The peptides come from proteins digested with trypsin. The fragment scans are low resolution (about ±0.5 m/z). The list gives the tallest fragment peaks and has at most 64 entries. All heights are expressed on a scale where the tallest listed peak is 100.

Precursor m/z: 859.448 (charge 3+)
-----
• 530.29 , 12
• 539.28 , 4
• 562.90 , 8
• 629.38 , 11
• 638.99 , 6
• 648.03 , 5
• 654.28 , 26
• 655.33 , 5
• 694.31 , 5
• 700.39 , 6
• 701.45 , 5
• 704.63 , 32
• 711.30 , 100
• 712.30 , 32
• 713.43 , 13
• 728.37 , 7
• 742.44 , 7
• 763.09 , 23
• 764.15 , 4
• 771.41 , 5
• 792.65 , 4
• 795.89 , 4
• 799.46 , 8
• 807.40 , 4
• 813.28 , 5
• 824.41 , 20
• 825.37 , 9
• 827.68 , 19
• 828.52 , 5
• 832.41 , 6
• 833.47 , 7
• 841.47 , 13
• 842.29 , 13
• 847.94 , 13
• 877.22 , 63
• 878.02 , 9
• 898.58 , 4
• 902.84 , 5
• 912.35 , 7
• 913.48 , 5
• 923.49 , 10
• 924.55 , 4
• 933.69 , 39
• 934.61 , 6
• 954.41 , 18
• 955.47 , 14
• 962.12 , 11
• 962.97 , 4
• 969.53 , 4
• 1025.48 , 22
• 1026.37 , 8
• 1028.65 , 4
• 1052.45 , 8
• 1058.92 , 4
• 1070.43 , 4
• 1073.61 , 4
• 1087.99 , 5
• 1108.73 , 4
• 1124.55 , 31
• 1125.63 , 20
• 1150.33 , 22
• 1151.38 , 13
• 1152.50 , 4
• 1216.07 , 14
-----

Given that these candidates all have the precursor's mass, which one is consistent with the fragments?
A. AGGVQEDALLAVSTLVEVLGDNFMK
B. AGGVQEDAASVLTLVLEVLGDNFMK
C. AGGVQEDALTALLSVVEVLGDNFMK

Answer A: AGGVQEDALLAVSTLVEVLGDNFMK. Match counts for b and y ions: 12 for A, 9 for B and 10 for C.

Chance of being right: 99%
Matched peaks: 539.28 (y4) | 654.28 (y5) | 711.30 (y6) | 824.41 (y7) | 923.49 (y8) | 1052.45 (y9) | 728.37 (b8) | 841.47 (b9) | 954.41 (b10) | 1025.48 (b11) | 1124.55 (b12) | 562.90 (b12^2+) | 763.09 (b16^2+) | 827.68 (b17^2+) | 877.22 (b18^2+) | 933.69 (b19^2+) | 962.12 (b20^2+) | 1150.33 (b23^2+) | 694.31 (y6-NH3) | 807.40 (y7-NH3) | 704.63 (b15-H2O^2+) | 655.33 (y5 isotope) | 712.30 (y6 isotope) | 825.37 (y7 isotope) | 955.47 (b10 isotope) | 1026.37 (b11 isotope) | 1125.63 (b12 isotope)